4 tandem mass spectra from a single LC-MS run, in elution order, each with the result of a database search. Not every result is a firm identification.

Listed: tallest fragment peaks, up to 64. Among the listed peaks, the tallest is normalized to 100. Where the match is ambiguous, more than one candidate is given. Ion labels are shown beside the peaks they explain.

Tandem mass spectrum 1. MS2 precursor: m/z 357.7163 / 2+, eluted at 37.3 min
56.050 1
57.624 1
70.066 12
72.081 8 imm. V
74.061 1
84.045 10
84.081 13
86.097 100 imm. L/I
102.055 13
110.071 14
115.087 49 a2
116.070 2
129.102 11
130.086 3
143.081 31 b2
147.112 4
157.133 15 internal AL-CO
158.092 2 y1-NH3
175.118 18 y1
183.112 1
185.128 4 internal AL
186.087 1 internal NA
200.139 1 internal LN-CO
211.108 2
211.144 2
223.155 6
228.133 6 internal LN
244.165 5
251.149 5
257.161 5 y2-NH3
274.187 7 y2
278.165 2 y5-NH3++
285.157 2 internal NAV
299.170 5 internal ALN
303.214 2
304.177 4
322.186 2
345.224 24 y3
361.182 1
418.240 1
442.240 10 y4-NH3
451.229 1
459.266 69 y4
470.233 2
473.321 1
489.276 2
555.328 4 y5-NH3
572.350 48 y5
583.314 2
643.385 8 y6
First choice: AALNAVR - very likely
Modifications: none | Monoisotopic mass: 713.4184 Da | Neutral mass: 713.418 Da
Probable co-eluting peptide: HIAEEADRK [z=3] - y1 147.112, b2 251.149, y2 303.214, b3 322.186, y3 418.240, b4 451.229, y4 489.276

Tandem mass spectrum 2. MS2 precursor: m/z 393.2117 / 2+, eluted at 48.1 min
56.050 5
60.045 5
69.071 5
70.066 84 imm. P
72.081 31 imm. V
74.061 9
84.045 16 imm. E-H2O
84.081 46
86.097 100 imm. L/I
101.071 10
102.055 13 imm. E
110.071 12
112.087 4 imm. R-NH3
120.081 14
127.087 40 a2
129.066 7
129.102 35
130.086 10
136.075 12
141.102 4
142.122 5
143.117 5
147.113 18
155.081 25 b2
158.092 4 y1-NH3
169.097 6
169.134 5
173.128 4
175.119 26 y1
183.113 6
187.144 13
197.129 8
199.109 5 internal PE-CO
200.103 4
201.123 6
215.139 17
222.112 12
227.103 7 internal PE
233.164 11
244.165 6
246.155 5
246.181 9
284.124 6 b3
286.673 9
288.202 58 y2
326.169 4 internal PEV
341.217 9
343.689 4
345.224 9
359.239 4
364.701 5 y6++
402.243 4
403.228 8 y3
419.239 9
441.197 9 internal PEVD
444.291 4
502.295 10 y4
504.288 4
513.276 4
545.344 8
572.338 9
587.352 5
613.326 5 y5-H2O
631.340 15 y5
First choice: GPEVDIR - very likely
Modifications: none | Monoisotopic mass: 784.4079 Da | Neutral mass: 784.409 Da

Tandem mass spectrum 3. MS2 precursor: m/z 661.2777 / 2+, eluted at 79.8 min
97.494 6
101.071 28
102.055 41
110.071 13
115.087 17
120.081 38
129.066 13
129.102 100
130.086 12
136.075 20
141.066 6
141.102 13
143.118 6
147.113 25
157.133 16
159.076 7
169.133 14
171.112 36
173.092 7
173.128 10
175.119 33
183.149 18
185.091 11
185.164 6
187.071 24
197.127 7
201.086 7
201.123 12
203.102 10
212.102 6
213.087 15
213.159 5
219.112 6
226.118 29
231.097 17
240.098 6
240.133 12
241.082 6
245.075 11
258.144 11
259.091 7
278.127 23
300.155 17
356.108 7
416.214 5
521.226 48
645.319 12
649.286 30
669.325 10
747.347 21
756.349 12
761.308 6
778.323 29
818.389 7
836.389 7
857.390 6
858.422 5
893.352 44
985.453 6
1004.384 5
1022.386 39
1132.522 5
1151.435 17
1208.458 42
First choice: unknown
Neutral mass: 1320.541 Da

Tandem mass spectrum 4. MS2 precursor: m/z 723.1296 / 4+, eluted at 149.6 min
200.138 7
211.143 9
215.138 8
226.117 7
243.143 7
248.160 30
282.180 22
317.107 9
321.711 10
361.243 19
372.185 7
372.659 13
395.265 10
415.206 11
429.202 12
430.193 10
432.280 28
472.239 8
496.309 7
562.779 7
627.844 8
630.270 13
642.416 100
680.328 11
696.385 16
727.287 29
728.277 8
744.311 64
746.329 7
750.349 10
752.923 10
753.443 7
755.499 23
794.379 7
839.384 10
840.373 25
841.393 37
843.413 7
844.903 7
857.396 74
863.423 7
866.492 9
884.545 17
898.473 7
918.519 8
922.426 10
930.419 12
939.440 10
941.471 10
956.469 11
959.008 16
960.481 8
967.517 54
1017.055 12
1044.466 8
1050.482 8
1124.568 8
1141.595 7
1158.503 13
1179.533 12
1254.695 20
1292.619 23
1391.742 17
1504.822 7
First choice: unassigned
Neutral mass: 2888.489 Da

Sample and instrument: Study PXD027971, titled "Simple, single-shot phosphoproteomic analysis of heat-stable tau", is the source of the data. The study's record names Macaca mulatta and Rattus norvegicus. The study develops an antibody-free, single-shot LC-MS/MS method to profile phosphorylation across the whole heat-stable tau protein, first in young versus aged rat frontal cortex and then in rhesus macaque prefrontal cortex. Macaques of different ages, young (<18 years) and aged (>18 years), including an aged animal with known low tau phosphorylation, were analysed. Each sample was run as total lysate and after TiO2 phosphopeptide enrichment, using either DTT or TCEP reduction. Heat-stable (boiled, high salt, beta-mercaptoethanol) brain lysate; DTT or TCEP reduction, iodoacetamide alkylation, trypsin digestion, C18 desalting; total or TiO2-enriched phosphopeptides; nanoAcquity C18 140 min gradient, Q Exactive Plus, top-20 DDA HCD. The digesting enzyme was trypsin.